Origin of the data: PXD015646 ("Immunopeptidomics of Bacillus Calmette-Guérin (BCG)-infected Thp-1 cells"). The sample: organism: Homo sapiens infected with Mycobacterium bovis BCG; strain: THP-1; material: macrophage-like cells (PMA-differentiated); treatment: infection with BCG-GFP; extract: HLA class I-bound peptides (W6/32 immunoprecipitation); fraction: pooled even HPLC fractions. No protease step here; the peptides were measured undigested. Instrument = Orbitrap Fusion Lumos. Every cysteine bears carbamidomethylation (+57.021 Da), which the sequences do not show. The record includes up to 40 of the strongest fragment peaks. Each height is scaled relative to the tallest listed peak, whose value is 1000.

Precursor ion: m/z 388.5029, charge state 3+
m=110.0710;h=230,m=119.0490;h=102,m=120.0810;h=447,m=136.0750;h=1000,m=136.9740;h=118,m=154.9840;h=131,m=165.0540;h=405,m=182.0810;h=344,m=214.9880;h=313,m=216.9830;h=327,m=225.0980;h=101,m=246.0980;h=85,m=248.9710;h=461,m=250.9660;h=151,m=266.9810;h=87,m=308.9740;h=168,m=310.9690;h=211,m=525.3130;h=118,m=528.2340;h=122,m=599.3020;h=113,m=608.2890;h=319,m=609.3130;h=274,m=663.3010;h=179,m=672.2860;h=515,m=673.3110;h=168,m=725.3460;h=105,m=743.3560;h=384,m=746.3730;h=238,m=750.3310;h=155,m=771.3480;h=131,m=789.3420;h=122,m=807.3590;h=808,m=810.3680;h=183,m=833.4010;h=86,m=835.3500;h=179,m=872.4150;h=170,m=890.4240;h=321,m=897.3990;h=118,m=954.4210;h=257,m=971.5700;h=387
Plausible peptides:
1. GSHSM[Oxidation]RYFY (90%)
Mods: oxidation on M5
Molecular formula: C52H70N14O15S
Error: +0.3 ppm
Cleavages seen: 3 of 8
From protein: HLA class I histocompatibility antigen, B alpha chain (HLA-B, P01889)
Protein positions: 25-33
Residues whose order the peaks leave open: G1-R6
Annotation:
imm H 110.0710
imm F 120.0810
imm Y 136.0750
y1 182.0810
HSM[Oxidation]R internal 528.2340
b6-64 608.2890
b6 672.2860
b7-64 771.3480
a7 807.3590
b7 835.3500